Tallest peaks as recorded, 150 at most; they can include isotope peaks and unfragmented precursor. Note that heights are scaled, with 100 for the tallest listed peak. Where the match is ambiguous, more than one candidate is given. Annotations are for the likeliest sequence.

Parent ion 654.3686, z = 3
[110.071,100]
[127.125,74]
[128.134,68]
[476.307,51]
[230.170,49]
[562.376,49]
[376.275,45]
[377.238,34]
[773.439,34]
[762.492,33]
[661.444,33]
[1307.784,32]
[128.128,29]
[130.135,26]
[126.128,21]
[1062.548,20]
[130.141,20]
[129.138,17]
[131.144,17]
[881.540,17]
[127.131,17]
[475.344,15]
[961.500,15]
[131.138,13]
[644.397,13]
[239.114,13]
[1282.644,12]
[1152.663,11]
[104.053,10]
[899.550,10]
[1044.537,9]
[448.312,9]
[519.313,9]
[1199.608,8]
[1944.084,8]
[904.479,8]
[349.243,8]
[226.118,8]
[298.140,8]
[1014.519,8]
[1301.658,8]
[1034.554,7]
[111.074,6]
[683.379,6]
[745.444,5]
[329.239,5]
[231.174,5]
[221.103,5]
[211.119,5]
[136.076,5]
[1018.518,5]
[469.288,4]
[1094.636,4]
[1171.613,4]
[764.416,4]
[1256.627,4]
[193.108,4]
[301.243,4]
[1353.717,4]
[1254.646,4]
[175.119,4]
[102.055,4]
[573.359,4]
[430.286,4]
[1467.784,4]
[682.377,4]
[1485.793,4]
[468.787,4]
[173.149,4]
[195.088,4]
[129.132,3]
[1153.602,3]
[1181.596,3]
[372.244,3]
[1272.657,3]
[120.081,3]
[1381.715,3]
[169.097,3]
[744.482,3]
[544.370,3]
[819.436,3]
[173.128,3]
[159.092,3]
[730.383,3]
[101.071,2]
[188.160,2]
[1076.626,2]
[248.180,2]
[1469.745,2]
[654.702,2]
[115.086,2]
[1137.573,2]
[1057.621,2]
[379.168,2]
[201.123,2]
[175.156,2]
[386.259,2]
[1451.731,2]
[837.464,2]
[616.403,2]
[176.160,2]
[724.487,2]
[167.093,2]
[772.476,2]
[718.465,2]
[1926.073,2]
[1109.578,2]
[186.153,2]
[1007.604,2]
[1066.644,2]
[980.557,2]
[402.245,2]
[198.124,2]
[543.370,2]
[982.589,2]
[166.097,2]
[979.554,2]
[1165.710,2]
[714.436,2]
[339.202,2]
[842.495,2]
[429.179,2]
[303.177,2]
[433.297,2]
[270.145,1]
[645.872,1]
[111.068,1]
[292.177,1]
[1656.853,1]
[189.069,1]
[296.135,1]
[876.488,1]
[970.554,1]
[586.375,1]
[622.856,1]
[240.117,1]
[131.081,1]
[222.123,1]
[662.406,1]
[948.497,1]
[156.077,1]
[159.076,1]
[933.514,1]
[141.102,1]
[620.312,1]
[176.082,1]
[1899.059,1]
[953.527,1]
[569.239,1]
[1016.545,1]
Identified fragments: 376.275 y1, 475.344 y2, 562.376 y3, 661.444 y4, 762.492 y5, 899.550 y6, 1057.621 y8, 1485.793 y12, 377.238 b1, 476.307 b2, 573.359 b3, 644.397 b4, 773.439 b5, 904.479 b6, 961.500 b7, 1062.548 b8, 1199.608 b9, 544.370 y3-H2O, 744.482 y5-H2O, 881.540 y6-H2O, 982.589 y7-H2O, 1467.784 y12-H2O, 1044.537 b8-H2O, 1181.596 b9-H2O, 1282.644 b10-H2O, 1381.715 b11-H2O, 349.243 a1, 448.312 a2, 616.403 a4, 745.444 a5, 876.488 a6, 1034.554 a8, 1171.613 a9, 131.081 internal GT-CO, 141.102 internal PA-CO, 159.076 internal GT, 169.097 internal PA, 173.128 internal TV-CO, 189.069 internal MG, 201.123 internal TV, 211.119 internal TH-CO, 221.103 internal TH-H2O, 239.114 internal TH, 296.135 internal GTH, 298.140 internal PAE, 429.179 internal PAEM, 102.055 imm E, 104.053 imm M, 110.071 imm H, 120.081 imm F, 230.170 intact tag, 126.128 reporter, 127.125 reporter, 127.131 reporter, 128.128 reporter, 128.134 reporter, 129.132 reporter, 129.138 reporter, 130.135 reporter, 130.141 reporter, 131.138 reporter, 131.144 reporter, 111.074 imm H M+1, 231.174 intact tag M+1, 240.117 internal TH M+1
Best candidate: (tmt)-FVPAEMGTHTVSVK(tmt)
Conf.: 99%
PTMs: a TMT 6/10/11-plex tag on the N-terminus and a TMT 6/10/11-plex tag on K14
Error: -0.9 ppm
Share of listed intensity explained: 79%
Bonds covered: 13 of 13
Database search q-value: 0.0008
Protein's organism: Homo sapiens
Stretches of unproven order: none

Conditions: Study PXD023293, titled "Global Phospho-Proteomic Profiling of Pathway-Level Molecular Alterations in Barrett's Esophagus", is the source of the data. Taxonomy: Homo sapiens. Experimental condition: material: esophageal biopsy; multiplexed: Barrett's esophagus, paired adjacent normal and non-Barrett's control biopsies. The proteins were cleaved with trypsin. The peptides were measured on Q Exactive HF-X. The software merged each recognised isotope cluster into one peak at charge 1.